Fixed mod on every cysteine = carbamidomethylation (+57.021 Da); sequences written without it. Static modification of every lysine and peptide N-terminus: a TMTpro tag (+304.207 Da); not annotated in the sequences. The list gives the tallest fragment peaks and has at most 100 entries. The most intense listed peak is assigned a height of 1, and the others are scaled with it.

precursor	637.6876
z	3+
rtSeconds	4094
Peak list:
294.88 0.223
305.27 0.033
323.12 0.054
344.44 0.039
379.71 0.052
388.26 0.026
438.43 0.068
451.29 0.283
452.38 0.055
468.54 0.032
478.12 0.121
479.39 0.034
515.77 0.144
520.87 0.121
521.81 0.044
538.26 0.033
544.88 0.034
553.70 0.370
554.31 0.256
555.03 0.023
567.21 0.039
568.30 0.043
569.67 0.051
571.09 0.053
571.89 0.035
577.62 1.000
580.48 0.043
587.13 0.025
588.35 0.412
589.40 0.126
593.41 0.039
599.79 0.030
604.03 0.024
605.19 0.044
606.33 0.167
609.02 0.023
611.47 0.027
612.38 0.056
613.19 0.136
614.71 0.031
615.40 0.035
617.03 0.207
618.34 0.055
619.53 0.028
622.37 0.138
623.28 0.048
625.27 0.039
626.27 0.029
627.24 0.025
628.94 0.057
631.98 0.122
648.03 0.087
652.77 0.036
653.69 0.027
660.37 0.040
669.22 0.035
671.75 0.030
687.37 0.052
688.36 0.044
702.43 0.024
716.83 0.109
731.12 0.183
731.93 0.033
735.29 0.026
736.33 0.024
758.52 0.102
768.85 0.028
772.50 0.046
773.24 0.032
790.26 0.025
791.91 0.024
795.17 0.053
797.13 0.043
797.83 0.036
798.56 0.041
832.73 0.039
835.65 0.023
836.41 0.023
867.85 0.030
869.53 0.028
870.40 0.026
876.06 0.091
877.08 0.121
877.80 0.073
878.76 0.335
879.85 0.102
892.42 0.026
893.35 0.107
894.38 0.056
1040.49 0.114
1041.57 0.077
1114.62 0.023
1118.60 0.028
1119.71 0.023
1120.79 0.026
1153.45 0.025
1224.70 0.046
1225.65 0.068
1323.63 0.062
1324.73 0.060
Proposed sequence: AS[Formyl]DETGFIAVHK [0.85]; none of these [0.15]
Modified residues: formylation on S2
Cleavages seen: 9 of 11
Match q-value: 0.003
Protein match: Bifunctional epoxide hydrolase 2 (Ephx2, P34914)
Protein positions: 409-420
Taxon: Mus musculus
Identified fragments: 577.62 (b8(2+)), 588.35 (y2), 451.29 (y1), 294.88 (y2(2+)), 731.12 (b11(2+)), 606.33 (b3), 613.19 (b9(2+)), 589.40 (y2 isotope), 631.98 (precursor-18(3+)), 520.87 (b7(2+)), 1040.49 (b7), 893.35 (b6), 758.52 (y4), 1041.57 (b7 isotope), 1323.63 (b10), 1324.73 (b10 isotope), 894.38 (b6 isotope), 452.38 (y1 isotope), 687.37 (y3), 735.29 (b4), 836.41 (b5)

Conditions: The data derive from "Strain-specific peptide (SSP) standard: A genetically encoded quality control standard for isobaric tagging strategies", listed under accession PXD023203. The biological material was derived from Mus musculus. Recorded for this sample: material: liver; mixed channels: liver from 8 mouse strains (129S1/SvImJ, A/J, C57BL/6J, CAST/EiJ, NOD/ShiLtJ, NZO/HlLtJ, PWK/PhJ, WSB/EiJ). Enzyme used for proteolysis: trypsin. The instrument was Orbitrap Eclipse, and the fragmentation method was CID. Fragments were measured at unit resolution, so match them within 0.5 m/z.